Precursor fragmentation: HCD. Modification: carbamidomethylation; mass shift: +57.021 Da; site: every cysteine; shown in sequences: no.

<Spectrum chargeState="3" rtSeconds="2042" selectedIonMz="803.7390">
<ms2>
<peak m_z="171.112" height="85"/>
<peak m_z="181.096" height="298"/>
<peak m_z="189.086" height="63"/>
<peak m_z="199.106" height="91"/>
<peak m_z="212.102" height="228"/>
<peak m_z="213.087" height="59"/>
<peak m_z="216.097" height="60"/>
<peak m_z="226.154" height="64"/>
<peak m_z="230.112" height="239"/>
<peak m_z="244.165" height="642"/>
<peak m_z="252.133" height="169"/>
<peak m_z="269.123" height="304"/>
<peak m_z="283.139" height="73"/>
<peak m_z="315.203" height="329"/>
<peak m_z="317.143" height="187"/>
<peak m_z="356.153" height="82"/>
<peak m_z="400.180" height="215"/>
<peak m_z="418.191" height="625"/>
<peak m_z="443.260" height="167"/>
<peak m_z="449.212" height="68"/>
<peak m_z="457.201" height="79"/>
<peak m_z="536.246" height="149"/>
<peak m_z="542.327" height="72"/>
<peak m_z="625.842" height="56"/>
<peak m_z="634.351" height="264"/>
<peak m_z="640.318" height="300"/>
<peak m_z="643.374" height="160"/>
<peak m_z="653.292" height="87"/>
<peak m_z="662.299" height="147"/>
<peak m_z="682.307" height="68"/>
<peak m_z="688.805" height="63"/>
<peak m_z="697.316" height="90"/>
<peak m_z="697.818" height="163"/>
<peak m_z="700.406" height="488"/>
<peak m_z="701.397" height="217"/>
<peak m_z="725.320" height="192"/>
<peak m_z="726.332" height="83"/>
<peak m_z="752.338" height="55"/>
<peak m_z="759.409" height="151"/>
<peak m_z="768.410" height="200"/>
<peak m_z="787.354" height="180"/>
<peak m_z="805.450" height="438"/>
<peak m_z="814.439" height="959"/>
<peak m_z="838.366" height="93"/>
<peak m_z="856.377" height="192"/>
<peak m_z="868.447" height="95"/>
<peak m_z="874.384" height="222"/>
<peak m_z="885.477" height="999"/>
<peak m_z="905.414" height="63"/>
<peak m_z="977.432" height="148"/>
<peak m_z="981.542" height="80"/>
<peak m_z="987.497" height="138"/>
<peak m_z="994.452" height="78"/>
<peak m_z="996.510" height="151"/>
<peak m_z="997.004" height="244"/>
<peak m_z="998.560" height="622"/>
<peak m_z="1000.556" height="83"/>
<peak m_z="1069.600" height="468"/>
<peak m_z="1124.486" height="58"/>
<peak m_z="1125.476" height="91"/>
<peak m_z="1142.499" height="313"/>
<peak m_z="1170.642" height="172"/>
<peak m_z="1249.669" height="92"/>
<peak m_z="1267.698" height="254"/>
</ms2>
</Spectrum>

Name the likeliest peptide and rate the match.
TSQTPNASSPGNPTALANGTVQAPK
ID confidence: 99%

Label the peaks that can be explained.
171.112 [TP-CO internal], 181.096 [TP-H2O internal], 189.086 [b2], 199.106 [TP internal], 212.102 [PN internal], 216.097 [SQ internal], 226.154 [y2-H2O], 230.112 [QT internal], 244.165 [y2], 269.123 [PGN internal], 283.139 [PNA internal], 315.203 [y3], 317.143 [b3], 356.153 [SPGN internal], 400.180 [b4-H2O], 418.191 [b4], 443.260 [y4], 457.201 [PNASS internal], 542.327 [y5], 625.842 [y13-NH3²⁺], 634.351 [y13²⁺], 643.374 [y6], 682.307 [b7-H2O], 759.409 [y16-H2O²⁺], 768.410 [y16²⁺], 787.354 [b8], 814.439 [y8], 856.377 [b9-H2O], 868.447 [y9-NH3], 874.384 [b9], 885.477 [y9], 981.542 [y10-NH3], 987.497 [y21-H2O²⁺], 996.510 [y21²⁺], 997.004 [y21²⁺ iso1], 998.560 [y10], 1069.600 [y11], 1124.486 [b12-H2O], 1125.476 [b12-NH3], 1142.499 [b12], 1170.642 [y12], 1267.698 [y13]